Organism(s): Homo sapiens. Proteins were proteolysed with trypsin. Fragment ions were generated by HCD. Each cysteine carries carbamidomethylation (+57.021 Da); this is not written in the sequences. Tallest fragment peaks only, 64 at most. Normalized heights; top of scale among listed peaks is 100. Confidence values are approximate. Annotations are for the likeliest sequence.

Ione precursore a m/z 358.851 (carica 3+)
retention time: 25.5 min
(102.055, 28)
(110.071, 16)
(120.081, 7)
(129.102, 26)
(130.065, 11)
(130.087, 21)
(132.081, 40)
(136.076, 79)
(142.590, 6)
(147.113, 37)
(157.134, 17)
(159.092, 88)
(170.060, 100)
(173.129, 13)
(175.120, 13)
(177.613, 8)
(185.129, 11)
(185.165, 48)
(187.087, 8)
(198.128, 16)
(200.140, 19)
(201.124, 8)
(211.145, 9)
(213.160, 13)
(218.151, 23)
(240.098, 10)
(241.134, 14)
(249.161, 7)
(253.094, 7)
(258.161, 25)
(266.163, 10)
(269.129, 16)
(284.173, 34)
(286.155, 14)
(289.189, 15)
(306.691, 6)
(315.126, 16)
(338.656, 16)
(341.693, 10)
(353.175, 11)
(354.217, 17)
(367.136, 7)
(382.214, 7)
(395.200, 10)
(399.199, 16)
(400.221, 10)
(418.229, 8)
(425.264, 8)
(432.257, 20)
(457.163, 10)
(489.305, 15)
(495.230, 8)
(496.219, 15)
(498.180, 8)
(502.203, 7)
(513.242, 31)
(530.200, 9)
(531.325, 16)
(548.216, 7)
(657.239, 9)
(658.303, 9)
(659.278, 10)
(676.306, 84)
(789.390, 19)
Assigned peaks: y1 +K at 147.11, y2 +H at 284.17, y2^2+ at 142.59, y3 +D at 399.20, y4 +N at 513.24, y5 +Y at 676.31, y5^2+ at 338.66, y6 +I at 789.39, y6^2+ at 395.20, b2 +WV at 286.16, y1-H2O at 129.10, y1-NH3 at 130.09, y2-H2O at 266.16, y4-H2O at 495.23, y4-NH3 at 496.22, y5-NH3 at 659.28, a2 at 258.16, prec-NH3^3+ at 353.18, VI-CO internal at 185.17, VI internal at 213.16, DH internal at 253.09, NDH internal at 367.14, YNDH internal at 530.20, Imm-H at 110.07, Imm-Y at 136.08, Imm-W at 159.09
Candidate sequences:
#1 WVIYNDHK 0.99
Calculated mass: 1073.5294 Da
Bond coverage: 6 of 7
Protein match: Ubiquitin carboxyl-terminal hydrolase 13 (USP13, Q92995)
Location: 834-841
Protein's organism: Homo sapiens
Residues the ladder does not order: W1-V2